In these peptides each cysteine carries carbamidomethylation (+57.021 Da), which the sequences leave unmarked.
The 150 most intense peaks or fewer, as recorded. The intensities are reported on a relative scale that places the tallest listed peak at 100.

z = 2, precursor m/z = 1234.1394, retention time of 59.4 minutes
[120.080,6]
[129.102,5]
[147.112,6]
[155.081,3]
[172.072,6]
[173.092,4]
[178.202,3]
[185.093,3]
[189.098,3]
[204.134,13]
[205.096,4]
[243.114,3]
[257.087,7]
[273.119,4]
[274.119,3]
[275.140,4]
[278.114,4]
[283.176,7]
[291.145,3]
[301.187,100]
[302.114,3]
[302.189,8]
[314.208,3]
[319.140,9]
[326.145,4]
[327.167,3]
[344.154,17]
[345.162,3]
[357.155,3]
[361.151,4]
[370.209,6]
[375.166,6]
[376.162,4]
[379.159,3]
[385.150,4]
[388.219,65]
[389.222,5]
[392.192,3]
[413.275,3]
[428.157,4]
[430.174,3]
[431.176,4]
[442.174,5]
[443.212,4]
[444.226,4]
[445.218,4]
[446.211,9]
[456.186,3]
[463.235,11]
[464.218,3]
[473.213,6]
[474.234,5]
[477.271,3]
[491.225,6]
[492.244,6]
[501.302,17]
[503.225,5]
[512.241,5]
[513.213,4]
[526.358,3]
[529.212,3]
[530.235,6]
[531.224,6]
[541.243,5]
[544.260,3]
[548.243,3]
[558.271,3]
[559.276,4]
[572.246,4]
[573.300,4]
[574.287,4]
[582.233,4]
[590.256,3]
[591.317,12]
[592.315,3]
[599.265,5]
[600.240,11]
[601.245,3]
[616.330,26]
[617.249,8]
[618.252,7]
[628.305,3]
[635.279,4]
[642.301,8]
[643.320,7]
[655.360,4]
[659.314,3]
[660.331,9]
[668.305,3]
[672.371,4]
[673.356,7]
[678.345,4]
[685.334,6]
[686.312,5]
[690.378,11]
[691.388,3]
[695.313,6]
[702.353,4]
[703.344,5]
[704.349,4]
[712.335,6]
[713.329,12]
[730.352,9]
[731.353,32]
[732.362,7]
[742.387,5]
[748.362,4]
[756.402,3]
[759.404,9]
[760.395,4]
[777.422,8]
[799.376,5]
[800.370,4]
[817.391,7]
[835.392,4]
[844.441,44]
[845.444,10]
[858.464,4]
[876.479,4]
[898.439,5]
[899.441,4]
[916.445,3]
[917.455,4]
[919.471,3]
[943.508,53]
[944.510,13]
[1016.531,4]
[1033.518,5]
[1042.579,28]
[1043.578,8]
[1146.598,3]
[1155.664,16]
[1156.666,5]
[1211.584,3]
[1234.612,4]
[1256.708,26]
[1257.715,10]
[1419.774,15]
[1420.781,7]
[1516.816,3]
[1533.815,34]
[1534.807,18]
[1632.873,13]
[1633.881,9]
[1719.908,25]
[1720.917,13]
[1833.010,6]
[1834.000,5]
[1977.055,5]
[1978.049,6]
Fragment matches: 301.187 y3+, 388.219 y4+, 943.508 y9+, 844.441 y8+, 1533.815 y14+, 731.353 y7+, 1042.579 y10+, 1256.708 y12+, 616.330 y6+, 1719.908 y16+, 1534.807 y14+ 13C, 344.154 b4+, 501.302 y5+, 1155.664 y11+, 1419.774 y13+, 204.134 y2+, 1720.917 y16+ 13C, 1632.873 y15+, 944.510 y9+ 13C, 845.444 y8+ 13C, 1257.715 y12+ 13C, 730.352 b8-H2O+, 319.140 internal-NGF, 1633.881 y15+ 13C, 1043.578 y10+ 13C, 302.189 y3+ 13C, 732.362 y7+ 13C, 1420.781 y13+ 13C, 283.176 y3-H2O+, 492.244 internal-NYTL, 147.112 y1+, 370.209 y4-H2O+, 530.235 b6-H2O+, 491.225 b5+, 120.080 imm(F), 1833.010 y17+, 531.224 b6-NH3+, 1978.049 y19+ 13C, 172.072 internal-NG, 473.213 b5-H2O+, 129.102 y1-H2O+, 1977.055 y19+, 1834.000 y17+ 13C, 1156.666 y11+ 13C, 389.222 y4+ 13C, 273.119 internal-TNG, 748.362 b8+, 361.151 internal-NYT-H2O, 443.212 internal-VLDD, 205.096 internal-GF, 635.279 b7+, 173.092 b2+, 326.145 b4-H2O+, 278.114 internal-NY, 835.392 b9+, 431.176 internal-DDIS, 376.162 internal-NGFG, 379.159 internal-NYT, 916.445 b10-H2O+, 314.208 internal-TLV, 477.271 internal-YTLV, 155.081 b2-H2O+, 413.275 internal-TLVV, 185.093 internal-SP, 548.243 b6+
Hits:
  ATNGFGSLSVNYTLVVLDDISPGK (0.99)
Modifications: none | Elemental formula: C110H175N27O37 | Theoretical neutral mass: 2466.2642 Da | Precursor error: +0.0 ppm | Backbone bonds with an ion: 21 of 23 | Stretches of unproven order: A1-T2, N3-G4

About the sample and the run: Sample details: run type: standard. Fragment ions were generated by HCD. Material: synthetic peptides.